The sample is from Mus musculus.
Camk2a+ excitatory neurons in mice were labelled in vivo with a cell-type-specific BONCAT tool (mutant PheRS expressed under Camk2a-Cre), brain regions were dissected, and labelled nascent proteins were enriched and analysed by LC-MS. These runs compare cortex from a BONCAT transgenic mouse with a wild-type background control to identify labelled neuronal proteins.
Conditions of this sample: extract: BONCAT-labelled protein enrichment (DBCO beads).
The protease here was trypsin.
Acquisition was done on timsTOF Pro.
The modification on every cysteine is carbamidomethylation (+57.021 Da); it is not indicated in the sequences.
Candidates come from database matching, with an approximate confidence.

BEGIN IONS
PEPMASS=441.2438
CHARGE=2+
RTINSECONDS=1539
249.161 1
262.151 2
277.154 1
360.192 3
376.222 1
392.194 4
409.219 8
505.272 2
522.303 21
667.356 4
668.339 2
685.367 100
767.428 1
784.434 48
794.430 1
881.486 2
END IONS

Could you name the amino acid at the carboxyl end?
Arginine, symbol R.

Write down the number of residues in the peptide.
7 residues in total.

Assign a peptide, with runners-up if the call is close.
PVYLFSR
How sure: highly likely
Close rivals: none in contention

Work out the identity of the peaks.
{"y5": 685.37, "y6": 784.43, "y4": 522.30, "y3": 409.22, "y5-18": 667.36, "y3-17": 392.19, "b3": 360.19, "y5-17": 668.34, "parent": 881.49, "y4-17": 505.27, "y2": 262.15, "int(YL-28)": 249.16, "int(VYL)": 376.22, "int(YL)": 277.15}

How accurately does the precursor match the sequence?
Error -8.7 ppm vs. calculated m/z 441.2476.

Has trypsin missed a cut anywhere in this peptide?
It has none.